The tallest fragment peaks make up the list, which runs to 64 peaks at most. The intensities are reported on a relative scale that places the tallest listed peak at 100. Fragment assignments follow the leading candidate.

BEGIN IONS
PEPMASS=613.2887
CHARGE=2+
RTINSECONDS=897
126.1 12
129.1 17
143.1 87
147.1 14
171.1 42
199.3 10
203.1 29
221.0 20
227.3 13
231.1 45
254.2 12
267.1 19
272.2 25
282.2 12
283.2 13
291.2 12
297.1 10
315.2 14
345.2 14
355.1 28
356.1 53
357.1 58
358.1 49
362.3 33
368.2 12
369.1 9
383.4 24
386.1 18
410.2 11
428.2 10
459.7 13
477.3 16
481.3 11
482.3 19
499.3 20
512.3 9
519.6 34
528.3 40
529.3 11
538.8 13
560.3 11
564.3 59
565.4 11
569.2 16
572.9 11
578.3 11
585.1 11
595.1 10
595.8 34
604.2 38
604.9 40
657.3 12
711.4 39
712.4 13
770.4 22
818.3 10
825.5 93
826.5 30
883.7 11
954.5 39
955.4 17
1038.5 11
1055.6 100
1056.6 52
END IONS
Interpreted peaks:
y(1)	147.1
y(3)	291.2
y(4)	362.3
y(5)	477.3
y(6)	564.3
y(7)	711.4
y(8)	825.5
y(9)	954.5
y(10)	1055.6
y(10)++	528.3
b(2)	171.1
b(3)	272.2
y(1)-H2O	129.1
y(10)-NH3	1038.5
b(3)-H2O	254.2
a(2)	143.1
prec-H2O++	604.2
y(6) M+1	565.4
y(7) M+1	712.4
y(8) M+1	826.5
y(9) M+1	955.4
y(10) M+1	1056.6
Assignment: AVTENFSDAGSK
Probability correct: 99%
Formula: C51H80N14O21
Error: +0.5 ppm
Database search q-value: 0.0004
Protein: Sugar-binding domain protein (Ccel_3247, B8I0Y0)
Residues: 2251-2262
Neutral mass: 1224.563 Da

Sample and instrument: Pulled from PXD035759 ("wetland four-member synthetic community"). Proteins were digested with trypsin. Fragment spectra were generated by HCD and measured on LTQ Orbitrap Elite. Fragment tolerance: 0.5 m/z.